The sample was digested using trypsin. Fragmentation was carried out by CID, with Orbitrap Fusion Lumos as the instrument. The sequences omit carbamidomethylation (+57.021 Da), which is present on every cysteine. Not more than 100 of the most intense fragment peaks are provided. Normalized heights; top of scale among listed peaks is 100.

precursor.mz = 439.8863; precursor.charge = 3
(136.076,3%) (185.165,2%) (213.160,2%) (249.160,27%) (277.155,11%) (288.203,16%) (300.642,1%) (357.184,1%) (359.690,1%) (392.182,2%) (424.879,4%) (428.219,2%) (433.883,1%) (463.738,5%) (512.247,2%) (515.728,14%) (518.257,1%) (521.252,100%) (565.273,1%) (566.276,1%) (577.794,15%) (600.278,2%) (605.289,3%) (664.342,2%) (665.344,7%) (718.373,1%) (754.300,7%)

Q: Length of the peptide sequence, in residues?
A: Its length is 11 residues.

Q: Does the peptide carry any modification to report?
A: No modifications to list.

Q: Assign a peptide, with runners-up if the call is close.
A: YIDAHLSDDLR
Assignment confidence: 99%

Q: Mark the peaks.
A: 521.252 [y_9²⁺], 249.160 [a_2], 288.203 [y_2], 577.794 [y_10²⁺], 515.728 [b_9²⁺], 277.155 [b_2], 463.738 [y_8²⁺], 136.076 [Y immonium], 605.289 [y_5], 512.247 [y_9-H2O²⁺], 428.219 [y_7²⁺], 392.182 [b_3], 600.278 [b_5], 718.373 [y_6], 359.690 [y_6²⁺], 433.883 [parent-H2O³⁺], 300.642 [b_5²⁺], 357.184 [b_6²⁺], 518.257 [y_4]

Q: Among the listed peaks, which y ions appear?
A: y2, y4, y5, y6, y7, y8, y9 and y10.

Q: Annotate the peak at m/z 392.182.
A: Peak at m/z 392.182, assigned b_3: the first 3 residues (YID), charge 1+.

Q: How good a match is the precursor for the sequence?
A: The expected m/z is 439.8860, making the error +0.8 ppm.